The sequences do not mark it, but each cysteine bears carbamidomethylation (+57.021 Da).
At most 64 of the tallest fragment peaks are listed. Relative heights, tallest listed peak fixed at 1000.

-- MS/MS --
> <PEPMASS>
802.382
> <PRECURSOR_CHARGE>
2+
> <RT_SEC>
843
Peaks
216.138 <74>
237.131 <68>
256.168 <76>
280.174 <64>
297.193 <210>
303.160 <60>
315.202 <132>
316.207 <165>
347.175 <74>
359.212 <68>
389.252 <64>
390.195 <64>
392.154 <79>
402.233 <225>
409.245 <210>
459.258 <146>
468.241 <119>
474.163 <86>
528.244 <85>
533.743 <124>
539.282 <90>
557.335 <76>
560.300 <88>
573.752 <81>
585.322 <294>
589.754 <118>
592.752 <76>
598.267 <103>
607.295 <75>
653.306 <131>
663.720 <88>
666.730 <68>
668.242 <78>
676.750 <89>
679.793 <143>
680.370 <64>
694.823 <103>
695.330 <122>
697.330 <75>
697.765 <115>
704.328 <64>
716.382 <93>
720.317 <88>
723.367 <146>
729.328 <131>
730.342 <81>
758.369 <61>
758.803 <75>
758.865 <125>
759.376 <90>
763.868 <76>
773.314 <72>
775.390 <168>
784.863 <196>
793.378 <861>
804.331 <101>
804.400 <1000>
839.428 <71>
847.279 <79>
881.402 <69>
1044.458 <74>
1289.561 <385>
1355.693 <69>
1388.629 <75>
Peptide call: SKVSGTYNNDEYVK 99%
Modifications: none
Share of listed intensity explained: 46%
Backbone bonds with an ion: 12 of 13
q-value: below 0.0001
Observed mass: 1602.749 Da
Peak annotations:
m/z 216.14: b2
m/z 297.19: b3-H2O
m/z 315.20: b3
m/z 392.15: internal-YNN
m/z 402.23: b4
m/z 409.25: y3
m/z 459.26: b5
m/z 533.74: b10^2+
m/z 560.30: b6
m/z 589.75: b11-NH3^2+
m/z 598.27: b11^2+
m/z 653.31: y5
m/z 679.79: b12^2+
m/z 694.82: y12^2+
m/z 695.33: y12^2+ isotope
m/z 720.32: b13-H2O^2+
m/z 723.37: b7
m/z 729.33: b13^2+
m/z 758.87: y13^2+
m/z 793.38: precursor-H2O^2+
m/z 881.40: y7
m/z 1044.46: y8
m/z 1289.56: y11
m/z 1388.63: y12

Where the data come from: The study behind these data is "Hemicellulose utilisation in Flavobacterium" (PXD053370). Sample from Flavobacterium sp. F52. The sample: strain: DSM2064 (UW101); material: whole cells; medium: minimal A medium with xyloglucan. The protein sample was treated with trypsin for digestion. The measurements were made on Orbitrap Fusion.